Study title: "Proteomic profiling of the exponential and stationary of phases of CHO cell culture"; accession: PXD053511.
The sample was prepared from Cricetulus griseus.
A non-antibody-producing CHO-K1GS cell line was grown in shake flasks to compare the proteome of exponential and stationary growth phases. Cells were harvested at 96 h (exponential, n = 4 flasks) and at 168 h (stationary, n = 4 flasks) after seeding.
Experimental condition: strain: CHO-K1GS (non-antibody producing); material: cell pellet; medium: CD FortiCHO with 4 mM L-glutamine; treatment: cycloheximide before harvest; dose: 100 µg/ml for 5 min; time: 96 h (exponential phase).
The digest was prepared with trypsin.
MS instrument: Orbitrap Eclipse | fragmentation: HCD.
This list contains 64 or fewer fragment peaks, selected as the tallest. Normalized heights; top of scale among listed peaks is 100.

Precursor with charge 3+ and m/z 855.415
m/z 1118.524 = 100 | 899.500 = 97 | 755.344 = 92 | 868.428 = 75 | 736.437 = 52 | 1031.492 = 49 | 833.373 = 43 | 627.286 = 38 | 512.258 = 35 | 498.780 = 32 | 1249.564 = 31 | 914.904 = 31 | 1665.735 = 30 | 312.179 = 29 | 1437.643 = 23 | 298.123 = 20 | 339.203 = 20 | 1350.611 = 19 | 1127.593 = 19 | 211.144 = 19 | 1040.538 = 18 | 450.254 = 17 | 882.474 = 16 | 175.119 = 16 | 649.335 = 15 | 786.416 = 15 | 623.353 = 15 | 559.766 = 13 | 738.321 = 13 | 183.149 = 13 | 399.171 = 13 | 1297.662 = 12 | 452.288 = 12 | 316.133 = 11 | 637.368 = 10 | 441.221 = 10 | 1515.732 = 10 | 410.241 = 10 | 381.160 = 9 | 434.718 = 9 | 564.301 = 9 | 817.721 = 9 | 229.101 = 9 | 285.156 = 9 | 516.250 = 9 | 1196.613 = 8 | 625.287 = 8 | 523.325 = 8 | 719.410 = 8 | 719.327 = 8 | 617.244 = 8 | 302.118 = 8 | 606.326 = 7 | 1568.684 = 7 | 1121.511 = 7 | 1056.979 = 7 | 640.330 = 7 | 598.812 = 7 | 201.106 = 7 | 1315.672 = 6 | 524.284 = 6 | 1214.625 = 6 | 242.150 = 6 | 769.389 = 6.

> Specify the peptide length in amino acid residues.
Residues: 22.

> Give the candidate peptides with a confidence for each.
LPLQANVYPMSTMSYIQDAEHR
Confidence: 95%
Alternative assignments: none found

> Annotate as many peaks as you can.
175.12: y1+ | 183.15: a2+ | 201.11: PM-CO internal | 211.14: b2+ | 229.10: PM internal | 242.15: LQ internal | 285.16: ANV internal | 298.12: PMS-H2O internal | 312.18: y2+ | 316.13: PMS internal | 339.20: PLQ internal | 410.24: PLQA internal | 434.72: y7++ | 441.22: y3+ | 452.29: b4+ | 512.26: y4+ | 516.25: y8++ | 523.33: b5+ | 524.28: PLQAN internal | 559.77: y9++ | 623.35: PLQANV internal | 625.29: y10++ | 627.29: y5+ | 637.37: b6+ | 719.33: y12++ | 719.41: b7-NH3+ | 736.44: b7+ | 738.32: y6-NH3+ | 755.34: y6+ | 817.72: y21+++ | 833.37: y14++ | 868.43: y7+ | 882.47: b8-NH3+ | 899.50: b8+ | 914.90: y15++ | 1031.49: y8+ | 1056.98: y18++ | 1118.52: y9+ | 1127.59: b10+ | 1196.61: b11-H2O+ | 1214.63: b11+ | 1249.56: y10+ | 1297.66: b12-H2O+ | 1315.67: b12+ | 1350.61: y11+ | 1437.64: y12+ | 1515.73: b14-H2O+ | 1568.68: y13+ | 1665.74: y14+